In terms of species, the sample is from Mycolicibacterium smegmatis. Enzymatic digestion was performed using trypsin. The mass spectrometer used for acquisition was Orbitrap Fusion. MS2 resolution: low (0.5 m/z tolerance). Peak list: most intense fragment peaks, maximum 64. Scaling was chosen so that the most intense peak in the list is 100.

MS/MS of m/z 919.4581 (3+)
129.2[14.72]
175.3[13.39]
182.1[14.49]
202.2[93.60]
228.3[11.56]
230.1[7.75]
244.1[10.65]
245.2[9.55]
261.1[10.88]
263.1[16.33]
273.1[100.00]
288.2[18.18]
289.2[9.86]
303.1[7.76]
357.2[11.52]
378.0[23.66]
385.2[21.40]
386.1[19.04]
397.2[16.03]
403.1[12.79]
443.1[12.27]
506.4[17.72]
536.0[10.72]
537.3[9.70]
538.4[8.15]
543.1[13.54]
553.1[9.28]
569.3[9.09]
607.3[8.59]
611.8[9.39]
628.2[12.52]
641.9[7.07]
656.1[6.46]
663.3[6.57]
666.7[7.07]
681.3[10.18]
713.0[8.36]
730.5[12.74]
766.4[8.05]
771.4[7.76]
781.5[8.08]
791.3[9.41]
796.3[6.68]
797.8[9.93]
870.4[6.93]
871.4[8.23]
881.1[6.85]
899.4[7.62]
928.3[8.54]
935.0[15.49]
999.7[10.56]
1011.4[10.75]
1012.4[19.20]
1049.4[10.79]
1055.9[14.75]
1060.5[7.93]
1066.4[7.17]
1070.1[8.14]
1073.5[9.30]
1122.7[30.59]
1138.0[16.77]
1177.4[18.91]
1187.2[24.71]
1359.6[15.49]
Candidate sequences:
1. SNAIPYLEQEAAERGDIRDQQQPK (99%)
Theoretical neutral mass: 2755.3525 Da
Mass error: -0.0 ppm
Intensity explained: 37%
Backbone bonds with an ion: 11 of 23
Protein's organism: Mycolicibacterium smegmatis
Residues the ladder does not order: S1-N2, Y6-L7, Q9-A11, A12-D16, R18-D19, P23-K24
Matched peaks:
y2+ 244.1
y5+ 628.2
y7+ 899.4
y8+ 1012.4
y13++ 771.4
y16++ 935.0
y17++ 999.7
y17+++ 666.7
y19++ 1138.0
y20+++ 791.3
b2+ 202.2
b3+ 273.1
b8-H2O+ 870.4
b8-NH3+ or y15++ 871.4
y18++ or b19-H2O++ 1055.9